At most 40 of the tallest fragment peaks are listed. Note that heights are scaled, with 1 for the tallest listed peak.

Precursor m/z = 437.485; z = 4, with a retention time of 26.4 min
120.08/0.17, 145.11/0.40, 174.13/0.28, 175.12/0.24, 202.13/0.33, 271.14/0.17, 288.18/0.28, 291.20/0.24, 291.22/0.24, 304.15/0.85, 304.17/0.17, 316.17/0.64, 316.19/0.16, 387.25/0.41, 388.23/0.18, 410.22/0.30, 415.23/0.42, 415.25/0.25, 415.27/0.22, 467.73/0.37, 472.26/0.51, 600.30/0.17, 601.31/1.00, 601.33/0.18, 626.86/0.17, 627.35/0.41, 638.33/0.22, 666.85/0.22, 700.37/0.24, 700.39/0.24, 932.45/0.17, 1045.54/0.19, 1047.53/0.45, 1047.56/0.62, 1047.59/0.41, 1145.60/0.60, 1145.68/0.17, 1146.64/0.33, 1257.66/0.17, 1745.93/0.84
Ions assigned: 175.12 is y1 | 410.22 is y5^2+ | 467.73 is y6^2+ | 1047.56 is y7 | 1146.64 is y8 | 638.33 is y9^2+ | 666.85 is y10^2+ | 202.13 is b1 | 316.17 is b2 | 415.23 is b3 | 472.26 is b4 | 601.31 is b5 | 700.37 is b6 | 1257.66 is y9-18 | 288.18 is a2 | 387.25 is a3 | 145.11 is cleaved tag
Proposed peptide: [+144.1021]-GNVGEVLDQK[+144.1021]DER (almost certain, 99%)
Chemical formula: C67[13C]6H123N21[15N]2O26; Calculated monoisotopic mass: 1745.9152 Da; Matched intensity: 49%; Bonds covered: 9 of 12; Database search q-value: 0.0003; From protein: ABC transporter E family member 2 (ABCE2, Q8LPJ4); Protein positions: 182-194; Taxon: Arabidopsis thaliana; Order taken from the database: Q9-E12

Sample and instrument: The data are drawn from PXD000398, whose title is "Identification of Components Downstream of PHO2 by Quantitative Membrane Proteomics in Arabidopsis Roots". Sample: Arabidopsis thaliana. For digestion, trypsin was used. The instrument in this experiment was TripleTOF 5600.